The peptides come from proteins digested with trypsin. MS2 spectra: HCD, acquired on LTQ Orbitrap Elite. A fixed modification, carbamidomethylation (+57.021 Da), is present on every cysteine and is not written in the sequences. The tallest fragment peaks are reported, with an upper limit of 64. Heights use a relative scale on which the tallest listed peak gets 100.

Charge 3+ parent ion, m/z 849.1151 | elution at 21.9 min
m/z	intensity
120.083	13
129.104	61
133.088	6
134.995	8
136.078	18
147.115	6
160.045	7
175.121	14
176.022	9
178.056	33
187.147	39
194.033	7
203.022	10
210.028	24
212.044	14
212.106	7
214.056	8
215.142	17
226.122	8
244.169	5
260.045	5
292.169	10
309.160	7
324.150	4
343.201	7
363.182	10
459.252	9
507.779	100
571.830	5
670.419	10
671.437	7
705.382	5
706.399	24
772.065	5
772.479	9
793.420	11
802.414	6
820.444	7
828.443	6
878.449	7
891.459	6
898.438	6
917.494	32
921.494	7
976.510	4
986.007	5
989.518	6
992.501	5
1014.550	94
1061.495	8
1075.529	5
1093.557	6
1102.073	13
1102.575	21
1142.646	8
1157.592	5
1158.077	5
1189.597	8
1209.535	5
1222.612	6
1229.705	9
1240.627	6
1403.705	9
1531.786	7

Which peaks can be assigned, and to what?
* 120.083 = F immonium
* 136.078 = Y immonium
* 175.121 = y1
* 187.147 = a2
* 212.106 = PN internal
* 215.142 = b2
* 226.122 = QP internal
* 292.169 = YK internal
* 309.160 = PPN internal
* 324.150 = HW internal
* 343.201 = b3
* 363.182 = PQH internal
* 459.252 = y8++
* 507.779 = y9++
* 571.830 = y10++
* 705.382 = b6
* 706.399 = y6
* 820.444 = y7
* 891.459 = b7
* 917.494 = y8
* 989.518 = y16++
* 992.501 = b8
* 1014.550 = y9
* 1093.557 = b9
* 1102.073 = y18++
* 1102.575 = y18++ 13C
* 1142.646 = y10
* 1157.592 = y19-NH3++
* 1222.612 = b10-H2O
* 1240.627 = b10
* 1403.705 = b11
* 1531.786 = b12

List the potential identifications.
  TLQPQHWTTFYKPPNPTFSVR - 90%

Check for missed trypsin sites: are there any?
None were missed.

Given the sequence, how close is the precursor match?
Calc. m/z 849.1044, error +12.6 ppm.